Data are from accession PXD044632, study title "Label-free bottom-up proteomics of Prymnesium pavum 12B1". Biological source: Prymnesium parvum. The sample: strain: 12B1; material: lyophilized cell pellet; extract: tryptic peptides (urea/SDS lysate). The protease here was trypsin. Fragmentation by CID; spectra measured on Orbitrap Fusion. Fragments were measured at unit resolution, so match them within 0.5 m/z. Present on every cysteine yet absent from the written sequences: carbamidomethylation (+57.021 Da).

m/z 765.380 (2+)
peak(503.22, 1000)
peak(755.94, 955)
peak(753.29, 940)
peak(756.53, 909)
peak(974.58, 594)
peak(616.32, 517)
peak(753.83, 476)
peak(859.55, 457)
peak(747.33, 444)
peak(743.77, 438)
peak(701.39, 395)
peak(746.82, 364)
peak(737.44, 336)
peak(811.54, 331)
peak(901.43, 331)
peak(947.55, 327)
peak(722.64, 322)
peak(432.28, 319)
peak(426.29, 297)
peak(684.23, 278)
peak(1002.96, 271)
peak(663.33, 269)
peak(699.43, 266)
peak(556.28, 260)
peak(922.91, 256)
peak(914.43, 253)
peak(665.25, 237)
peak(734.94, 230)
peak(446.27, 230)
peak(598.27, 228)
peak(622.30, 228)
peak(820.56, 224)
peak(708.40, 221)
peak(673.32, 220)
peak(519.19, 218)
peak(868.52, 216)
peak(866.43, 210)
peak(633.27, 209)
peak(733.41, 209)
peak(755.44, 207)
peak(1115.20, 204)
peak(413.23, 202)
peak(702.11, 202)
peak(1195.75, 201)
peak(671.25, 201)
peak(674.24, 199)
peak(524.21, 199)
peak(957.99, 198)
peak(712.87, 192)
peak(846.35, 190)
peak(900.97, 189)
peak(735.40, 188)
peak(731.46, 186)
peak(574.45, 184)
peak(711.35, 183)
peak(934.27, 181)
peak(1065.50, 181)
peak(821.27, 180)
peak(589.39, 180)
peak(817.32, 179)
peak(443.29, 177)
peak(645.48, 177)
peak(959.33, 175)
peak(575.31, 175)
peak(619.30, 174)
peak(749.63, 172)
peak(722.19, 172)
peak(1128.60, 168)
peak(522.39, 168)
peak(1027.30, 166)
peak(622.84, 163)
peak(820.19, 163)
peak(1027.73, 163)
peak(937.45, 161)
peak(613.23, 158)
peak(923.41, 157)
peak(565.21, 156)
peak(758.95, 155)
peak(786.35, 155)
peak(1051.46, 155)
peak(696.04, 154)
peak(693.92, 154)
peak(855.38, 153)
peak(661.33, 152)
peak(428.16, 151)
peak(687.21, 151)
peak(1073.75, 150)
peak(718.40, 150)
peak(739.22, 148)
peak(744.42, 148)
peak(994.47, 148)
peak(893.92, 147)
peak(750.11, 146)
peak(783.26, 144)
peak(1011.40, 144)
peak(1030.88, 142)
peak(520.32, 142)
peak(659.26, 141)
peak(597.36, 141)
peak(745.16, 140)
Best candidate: LAEELDGWLGEAAR (near certain)
Mods: none
Formula: C67H104N18O23
Backbone bonds with an ion: 6 of 13
Organism: Prymnesium parvum
Precursor neutral mass: 1528.745 Da
Order taken from the database: L1-E4, G7-W8, E11-R14
Fragment matches:
- b4, 443.29
- y4, 446.27
- y5, 503.22
- b5, 556.28
- y6-H2O, 598.27
- y6, 616.32
- b6, 671.25
- prec-H2O^2, 756.53
- y8, 859.55
- b8, 914.43
- y9, 974.58